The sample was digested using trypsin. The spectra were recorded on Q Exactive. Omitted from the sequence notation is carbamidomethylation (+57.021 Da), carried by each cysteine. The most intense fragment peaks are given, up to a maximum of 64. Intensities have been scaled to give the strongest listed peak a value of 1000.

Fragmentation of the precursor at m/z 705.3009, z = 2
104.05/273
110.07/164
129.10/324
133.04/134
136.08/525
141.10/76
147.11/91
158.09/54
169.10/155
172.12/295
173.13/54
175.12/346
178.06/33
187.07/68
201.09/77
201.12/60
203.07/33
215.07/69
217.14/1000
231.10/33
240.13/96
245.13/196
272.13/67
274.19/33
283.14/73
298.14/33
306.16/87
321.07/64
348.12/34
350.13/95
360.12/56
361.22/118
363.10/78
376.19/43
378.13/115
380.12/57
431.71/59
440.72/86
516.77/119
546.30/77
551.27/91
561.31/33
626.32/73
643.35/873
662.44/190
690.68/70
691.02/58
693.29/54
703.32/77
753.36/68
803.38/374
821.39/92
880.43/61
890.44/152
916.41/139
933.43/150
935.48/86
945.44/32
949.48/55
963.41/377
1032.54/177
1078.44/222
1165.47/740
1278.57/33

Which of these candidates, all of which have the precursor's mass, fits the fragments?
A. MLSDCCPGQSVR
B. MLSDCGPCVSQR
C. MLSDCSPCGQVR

The answer is MLSDCCPGQSVR, option A.

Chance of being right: 0.99
Assigned peaks: imm M (104.05) | imm C(cam) (133.04) | y1-NH3 (158.09) | internal-LS-CO (173.13) | y1 (175.12) | internal-LS (201.12) | internal-SD (203.07) | a2 (217.14) | b2 (245.13) | y2 (274.19) | internal-PGQ (283.14) | internal-CC (321.07) | y3 (361.22) | internal-SDC (363.10) | y5 (546.30) | y6-NH3 (626.32) | y6 (643.35) | y7 (803.38) | y8 (963.41) | y9 (1078.44) | y10 (1165.47) | y11 (1278.57)